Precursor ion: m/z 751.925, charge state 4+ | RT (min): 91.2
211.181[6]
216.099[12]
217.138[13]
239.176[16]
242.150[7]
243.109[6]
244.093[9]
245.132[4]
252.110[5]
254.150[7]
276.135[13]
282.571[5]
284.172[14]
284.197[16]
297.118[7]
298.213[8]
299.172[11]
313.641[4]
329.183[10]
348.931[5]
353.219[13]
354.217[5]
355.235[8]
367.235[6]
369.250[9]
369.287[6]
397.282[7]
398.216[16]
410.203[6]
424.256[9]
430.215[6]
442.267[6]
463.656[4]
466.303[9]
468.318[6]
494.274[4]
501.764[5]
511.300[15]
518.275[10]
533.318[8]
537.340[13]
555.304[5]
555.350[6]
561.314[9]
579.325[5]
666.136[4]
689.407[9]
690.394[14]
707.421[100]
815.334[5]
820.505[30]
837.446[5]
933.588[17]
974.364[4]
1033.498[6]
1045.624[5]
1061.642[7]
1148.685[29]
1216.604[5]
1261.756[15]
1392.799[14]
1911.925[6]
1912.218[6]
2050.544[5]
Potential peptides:
#1 VALLASLQDGAFQNALMISQLLPVLNHK: confident, 99%
Monoisotopic mass: 3003.6579 Da
Intensity explained: 73%
Protein match: Transcobalamin-2 (TCN2, P20062)
Residues: 272-299
Order not shown by the fragments: V1-L3, L7-L16, P23-V24, H27-K28
Assignments: y2 284.17; y3 398.22; y4 511.30; y6 707.42; y6(2+) 354.22; y7 820.51; y8 933.59; y9 1061.64; y10 1148.69; y11 1261.76; y12 1392.80; b3 284.20; b4 397.28; b5 468.32; b6 555.35; y4-NH3 494.27; y6-NH3 690.39; b6-H2O 537.34; a4 369.29; int(SQ) 216.10; int(LM-CO) 217.14; int(LQ) 242.15; int(QN) 243.11; int(QD) 244.09; int(LM) 245.13; int(NH) 252.11; int(FQ) 276.14; int(ALL) 298.21; int(NAL) 299.17; int(SLQ) 329.18; int(QLL) 355.24; int(ALLA) 369.25; int(PVLN) 424.26; int(NALM) 430.22; int(ISQL) 442.27; int(PVLNH) 561.31

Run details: Organism of origin: Homo sapiens. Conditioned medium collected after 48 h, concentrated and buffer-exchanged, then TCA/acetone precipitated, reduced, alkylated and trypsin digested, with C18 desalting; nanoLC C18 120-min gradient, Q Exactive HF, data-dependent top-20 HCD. Sample details: strain: MDA-MB-231; material: conditioned medium (secretome); health: breast cancer; time: 48 h conditioning. Digestion enzyme: trypsin. Data acquired on Q Exactive HF.